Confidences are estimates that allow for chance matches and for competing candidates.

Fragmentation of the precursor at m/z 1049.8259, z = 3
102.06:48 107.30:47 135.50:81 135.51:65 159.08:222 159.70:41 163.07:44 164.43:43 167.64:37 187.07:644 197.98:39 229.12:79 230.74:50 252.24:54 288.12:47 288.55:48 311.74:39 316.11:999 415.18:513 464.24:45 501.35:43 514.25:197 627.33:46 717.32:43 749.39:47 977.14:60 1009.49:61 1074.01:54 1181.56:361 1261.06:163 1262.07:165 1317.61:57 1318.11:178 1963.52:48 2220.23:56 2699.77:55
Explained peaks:
ion	m/z
y22^2	1261.06
y23^2	1317.61
b2	187.07
b3	316.11
b4	415.18
b5	514.25
b6	627.33
a2	159.08
a3	288.12
int EV	229.12
immonium E	102.06
Candidates:
- DAEVVLC[Carbamidomethyl]GGTESMSQSPYC[Carbamidomethyl]VRNVRFGTK: tentative
Neutral mass: 3146.456 Da

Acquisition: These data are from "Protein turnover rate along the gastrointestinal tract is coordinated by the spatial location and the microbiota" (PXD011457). Material from Mus musculus was analysed. Experimental condition: fraction: SAX fraction pH 3. Proteolysis: trypsin. MS2 fragmentation method: HCD.